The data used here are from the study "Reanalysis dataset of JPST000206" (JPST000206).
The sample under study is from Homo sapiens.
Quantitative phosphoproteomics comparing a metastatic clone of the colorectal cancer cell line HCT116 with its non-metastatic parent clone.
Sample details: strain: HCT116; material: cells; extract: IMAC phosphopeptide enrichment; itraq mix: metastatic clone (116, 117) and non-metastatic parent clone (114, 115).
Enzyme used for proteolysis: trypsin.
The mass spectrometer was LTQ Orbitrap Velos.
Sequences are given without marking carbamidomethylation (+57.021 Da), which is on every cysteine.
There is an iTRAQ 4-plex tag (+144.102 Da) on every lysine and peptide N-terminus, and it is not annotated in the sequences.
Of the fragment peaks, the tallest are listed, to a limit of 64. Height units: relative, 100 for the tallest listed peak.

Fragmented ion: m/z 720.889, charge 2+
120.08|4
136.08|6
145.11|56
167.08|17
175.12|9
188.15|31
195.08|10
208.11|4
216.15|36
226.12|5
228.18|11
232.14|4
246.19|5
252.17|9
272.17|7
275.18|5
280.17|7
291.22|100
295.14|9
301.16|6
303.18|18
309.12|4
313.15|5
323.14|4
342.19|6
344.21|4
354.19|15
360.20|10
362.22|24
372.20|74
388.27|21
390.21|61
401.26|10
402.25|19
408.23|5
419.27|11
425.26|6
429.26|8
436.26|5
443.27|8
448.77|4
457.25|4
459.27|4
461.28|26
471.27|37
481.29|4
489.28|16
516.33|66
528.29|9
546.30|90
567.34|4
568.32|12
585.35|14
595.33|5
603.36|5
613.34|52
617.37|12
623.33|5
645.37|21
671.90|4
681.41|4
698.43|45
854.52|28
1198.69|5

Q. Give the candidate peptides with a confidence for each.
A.
- ASSVGVLS[Phospho]PQK	0.99

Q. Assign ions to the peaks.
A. 291.22 (y1); 546.30 (b5); 372.20 (b3-H2O); 516.33 (y3); 390.21 (b3); 145.11 (tag ion); 698.43 (y5-H3PO4); 471.27 (b4-H2O); 216.15 (b1); 188.15 (a1); 854.52 (y7-H3PO4); 461.28 (a4); 362.22 (a3); 645.37 (b6); 402.25 (y2-NH3); 303.18 (b2); 489.28 (b4); 585.35 (y4-H3PO4); 617.37 (a6); 419.27 (y2); 401.26 (y2-H2O); 528.29 (b5-H2O); 226.12 (internal PQ); 275.18 (a2); 671.90 (p-H3PO4++)

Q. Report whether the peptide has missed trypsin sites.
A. None were missed.